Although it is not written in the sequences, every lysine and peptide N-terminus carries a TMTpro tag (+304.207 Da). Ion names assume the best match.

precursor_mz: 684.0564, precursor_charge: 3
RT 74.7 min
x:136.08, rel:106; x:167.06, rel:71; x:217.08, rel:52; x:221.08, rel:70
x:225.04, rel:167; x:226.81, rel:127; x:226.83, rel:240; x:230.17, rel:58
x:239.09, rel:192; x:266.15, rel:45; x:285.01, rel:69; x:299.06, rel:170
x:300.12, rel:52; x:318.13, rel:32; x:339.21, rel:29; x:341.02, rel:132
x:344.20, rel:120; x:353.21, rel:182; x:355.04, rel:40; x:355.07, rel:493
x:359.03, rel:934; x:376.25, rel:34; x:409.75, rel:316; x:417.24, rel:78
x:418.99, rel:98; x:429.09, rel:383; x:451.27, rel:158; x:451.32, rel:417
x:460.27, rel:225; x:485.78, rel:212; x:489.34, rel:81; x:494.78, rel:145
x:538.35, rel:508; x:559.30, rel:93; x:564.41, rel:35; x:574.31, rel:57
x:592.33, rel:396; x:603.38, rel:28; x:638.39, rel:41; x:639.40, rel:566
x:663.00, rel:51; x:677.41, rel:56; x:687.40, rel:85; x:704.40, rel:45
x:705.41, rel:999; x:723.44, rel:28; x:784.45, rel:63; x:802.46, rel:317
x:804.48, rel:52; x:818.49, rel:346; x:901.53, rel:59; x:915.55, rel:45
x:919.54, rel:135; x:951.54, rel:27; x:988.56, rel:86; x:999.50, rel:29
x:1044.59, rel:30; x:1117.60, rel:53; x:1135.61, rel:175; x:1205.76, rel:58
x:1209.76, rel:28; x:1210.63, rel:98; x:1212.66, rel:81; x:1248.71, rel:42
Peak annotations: 136.08 Y immonium, 217.08 int. SE, 300.12 int. TSE-18, 318.13 int. TSE, 451.32 y1, 538.35 y2, 574.31 b3-18, 592.33 b3, 639.40 y3, 677.41 a4, 687.40 b4-18, 705.41 b4, 784.45 y4-18, 802.46 y4, 818.49 b5, 901.53 b6-18, 915.55 y5, 919.54 b6, 988.56 b7-18, 1044.59 y6, 1117.60 b8-18, 1135.61 b8, 1248.71 b9
Top hit: GETILTSELYTSK
Probability correct: 99%
Calculated mass: 2049.1491 Da; Precursor mass error: -0.8 ppm; Matched intensity: 46%; Cleavages seen: 10 of 12; Observed mass: 2049.147 Da; Cleavage: one end was not made by the enzyme; Residues whose order the peaks leave open: G1-T3

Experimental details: Enzyme used for proteolysis: trypsin. Recorded on Orbitrap Fusion Lumos.